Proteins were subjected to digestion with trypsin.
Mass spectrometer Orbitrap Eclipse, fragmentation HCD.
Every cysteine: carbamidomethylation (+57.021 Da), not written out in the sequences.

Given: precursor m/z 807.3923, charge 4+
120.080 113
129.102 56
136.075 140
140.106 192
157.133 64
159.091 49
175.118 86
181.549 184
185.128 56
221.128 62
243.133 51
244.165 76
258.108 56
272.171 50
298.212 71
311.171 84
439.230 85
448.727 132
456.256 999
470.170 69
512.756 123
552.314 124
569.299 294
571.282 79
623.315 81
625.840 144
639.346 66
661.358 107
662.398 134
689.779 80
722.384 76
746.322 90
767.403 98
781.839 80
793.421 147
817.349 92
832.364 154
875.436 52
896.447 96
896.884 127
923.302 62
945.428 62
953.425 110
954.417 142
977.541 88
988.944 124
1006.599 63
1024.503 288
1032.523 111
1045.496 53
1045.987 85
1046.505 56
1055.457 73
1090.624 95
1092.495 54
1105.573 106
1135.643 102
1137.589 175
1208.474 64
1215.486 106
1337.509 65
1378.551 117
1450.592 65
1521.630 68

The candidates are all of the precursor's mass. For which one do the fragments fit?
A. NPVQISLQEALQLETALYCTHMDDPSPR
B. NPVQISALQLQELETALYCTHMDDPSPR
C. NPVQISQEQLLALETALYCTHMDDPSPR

Answer: C, NPVQISQEQLLALETALYCTHMDDPSPR. Matching b and y ions: 19 for A, 19 for B and 25 for C.

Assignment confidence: fairly high, 90%
Next best: PNVQISQEQLLALETALYCTHMDDPSPR (very low, 10%)
Explained peaks for the leading candidate: 136.08 = Imm-Y, 157.13 = internal-LA-CO, 175.12 = y1, 185.13 = internal-LA, 243.13 = internal-LE, 258.11 = internal-QE, 272.17 = y2, 298.21 = internal-LLA, 311.17 = b3, 439.23 = b4, 456.26 = y4, 552.31 = b5, 571.28 = y5, 639.35 = b6, 689.78 = y11²⁺, 746.32 = y12²⁺, 767.40 = b7, 781.84 = y13²⁺, 817.35 = y7, 832.36 = y14²⁺, 896.45 = b8, 896.88 = y15²⁺, 953.43 = y16²⁺, 954.42 = y8, 988.94 = y17²⁺, 1024.50 = b9, 1045.50 = y18²⁺, 1055.46 = y9, 1137.59 = b10, 1215.49 = y10, 1378.55 = y11